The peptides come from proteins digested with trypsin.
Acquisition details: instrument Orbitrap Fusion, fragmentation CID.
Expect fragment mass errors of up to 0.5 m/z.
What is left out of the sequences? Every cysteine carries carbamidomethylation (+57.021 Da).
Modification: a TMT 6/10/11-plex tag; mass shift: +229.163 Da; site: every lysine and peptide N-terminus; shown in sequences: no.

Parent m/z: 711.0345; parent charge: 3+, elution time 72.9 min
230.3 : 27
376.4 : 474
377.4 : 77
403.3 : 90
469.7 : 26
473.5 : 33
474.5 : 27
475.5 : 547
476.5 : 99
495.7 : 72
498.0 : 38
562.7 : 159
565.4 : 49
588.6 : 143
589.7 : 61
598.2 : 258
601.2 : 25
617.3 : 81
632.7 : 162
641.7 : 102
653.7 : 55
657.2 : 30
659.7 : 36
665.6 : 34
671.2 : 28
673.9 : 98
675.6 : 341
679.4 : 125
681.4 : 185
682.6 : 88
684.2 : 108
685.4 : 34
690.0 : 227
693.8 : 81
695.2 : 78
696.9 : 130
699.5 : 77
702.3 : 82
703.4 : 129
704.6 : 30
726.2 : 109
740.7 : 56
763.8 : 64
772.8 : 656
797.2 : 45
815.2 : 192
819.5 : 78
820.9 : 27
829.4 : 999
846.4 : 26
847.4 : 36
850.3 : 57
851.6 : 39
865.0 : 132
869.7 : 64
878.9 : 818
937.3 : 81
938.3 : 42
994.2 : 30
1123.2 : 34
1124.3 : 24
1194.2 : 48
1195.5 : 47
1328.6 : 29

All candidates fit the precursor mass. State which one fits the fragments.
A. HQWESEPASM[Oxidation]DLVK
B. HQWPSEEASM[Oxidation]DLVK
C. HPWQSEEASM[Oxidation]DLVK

It is B, HQWPSEEASM[Oxidation]DLVK. Matched b and y ions stand at 18 for A, 21 for B and 18 for C.

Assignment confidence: 0.99
Ions assigned:
b12^2	829.4
b13^2	878.9
b11^2	772.8
y2	475.5
y1	376.4
b8^2	598.2
b3	681.4
b9-H2O^2 or b9-NH3^2	632.7
b7^2	562.7
y3	588.6
y4	703.4
y11^2	726.2
b9^2	641.7
y2+i	476.5
y6	937.3
y1+i	377.4
y3+i	589.7
y6+i	938.3
b6^2	498.0
b5-H2O	847.4
y4-H2O	685.4
y4+i	704.6